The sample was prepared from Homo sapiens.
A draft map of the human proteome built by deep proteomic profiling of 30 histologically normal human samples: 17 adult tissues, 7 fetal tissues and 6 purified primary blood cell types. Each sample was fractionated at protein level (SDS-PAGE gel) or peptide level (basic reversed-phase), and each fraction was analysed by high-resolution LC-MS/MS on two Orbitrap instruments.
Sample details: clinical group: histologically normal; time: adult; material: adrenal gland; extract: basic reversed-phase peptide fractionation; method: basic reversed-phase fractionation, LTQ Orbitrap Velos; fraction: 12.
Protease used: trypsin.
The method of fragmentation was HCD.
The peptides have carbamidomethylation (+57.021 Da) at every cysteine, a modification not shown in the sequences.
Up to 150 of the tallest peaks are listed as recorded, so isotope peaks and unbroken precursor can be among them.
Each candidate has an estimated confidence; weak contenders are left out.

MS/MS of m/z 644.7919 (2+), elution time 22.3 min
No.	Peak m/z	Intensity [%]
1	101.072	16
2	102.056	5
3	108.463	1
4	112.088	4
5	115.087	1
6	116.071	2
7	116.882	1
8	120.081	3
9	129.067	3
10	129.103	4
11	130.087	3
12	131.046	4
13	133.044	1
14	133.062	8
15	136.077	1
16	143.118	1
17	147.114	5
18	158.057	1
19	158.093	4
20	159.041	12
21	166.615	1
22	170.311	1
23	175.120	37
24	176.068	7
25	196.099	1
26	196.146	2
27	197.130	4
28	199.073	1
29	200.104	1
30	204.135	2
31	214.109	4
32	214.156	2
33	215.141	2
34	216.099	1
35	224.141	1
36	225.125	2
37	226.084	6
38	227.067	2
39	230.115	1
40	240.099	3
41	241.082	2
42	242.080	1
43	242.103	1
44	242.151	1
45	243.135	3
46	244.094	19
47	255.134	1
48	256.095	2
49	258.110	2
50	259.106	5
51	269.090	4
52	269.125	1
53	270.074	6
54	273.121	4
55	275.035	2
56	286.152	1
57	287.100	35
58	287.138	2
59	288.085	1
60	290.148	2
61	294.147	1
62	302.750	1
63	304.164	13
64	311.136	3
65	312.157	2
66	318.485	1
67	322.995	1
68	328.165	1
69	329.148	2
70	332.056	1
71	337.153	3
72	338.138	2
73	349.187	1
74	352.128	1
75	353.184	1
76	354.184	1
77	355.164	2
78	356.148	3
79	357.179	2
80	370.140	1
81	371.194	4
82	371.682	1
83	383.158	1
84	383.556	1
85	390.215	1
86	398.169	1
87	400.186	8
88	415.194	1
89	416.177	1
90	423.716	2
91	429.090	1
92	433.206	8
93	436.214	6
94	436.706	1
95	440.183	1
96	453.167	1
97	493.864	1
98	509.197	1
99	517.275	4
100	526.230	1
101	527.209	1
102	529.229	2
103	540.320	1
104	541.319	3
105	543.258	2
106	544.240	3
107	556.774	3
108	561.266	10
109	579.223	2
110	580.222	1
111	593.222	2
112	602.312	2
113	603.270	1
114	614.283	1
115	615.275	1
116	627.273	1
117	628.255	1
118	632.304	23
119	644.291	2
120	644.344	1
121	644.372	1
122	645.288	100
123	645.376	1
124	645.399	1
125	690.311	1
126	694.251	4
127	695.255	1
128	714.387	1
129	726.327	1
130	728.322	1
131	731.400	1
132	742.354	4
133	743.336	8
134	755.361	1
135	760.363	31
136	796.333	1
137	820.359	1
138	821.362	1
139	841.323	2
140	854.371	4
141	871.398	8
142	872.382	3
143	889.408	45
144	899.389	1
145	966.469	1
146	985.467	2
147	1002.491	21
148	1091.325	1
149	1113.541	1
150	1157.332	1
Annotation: 175.120 [y1], 304.164 [y2], 433.206 [y3], 561.266 [y4], 632.304 [y5], 760.363 [y6], 889.408 [y7], 1002.491 [y8], 159.041 [b1], 287.100 [b2], 400.186 [b3], 529.229 [b4], 728.322 [b6], 158.093 [y1-NH3], 286.152 [y2-H2O], 287.138 [y2-NH3], 415.194 [y3-H2O], 416.177 [y3-NH3], 543.258 [y4-H2O], 544.240 [y4-NH3], 615.275 [y5-NH3], 742.354 [y6-H2O], 743.336 [y6-NH3], 371.682 [y6-H2O 2+], 871.398 [y7-H2O], 872.382 [y7-NH3], 985.467 [y8-NH3], 556.774 [y9-H2O 2+], 269.090 [b2-H2O], 270.074 [b2-NH3], 383.158 [b3-NH3], 131.046 [a1], 259.106 [a2], 200.104 [QA internal], 214.156 [QL-CO internal], 215.141 [LE-CO internal], 225.125 [LE-H2O internal], 230.115 [EQ-CO internal], 240.099 [EQ-H2O internal], 242.151 [QL internal], 243.135 [LE internal], 258.110 [EQ internal], 311.136 [EQA-H2O internal], 328.165 [QAQ internal], 329.148 [EQA internal], 353.184 [QLE-H2O internal], 371.194 [QLE internal], 101.072 [immonium Q], 102.056 [immonium E], 112.088 [immonium R-NH3]
Likeliest peptide: (+43.01)-DQLEQAQEER [0.99]
Formula: C50H81N17O23 | Measured neutral mass: 1287.569 Da | Residues the ladder does not order: none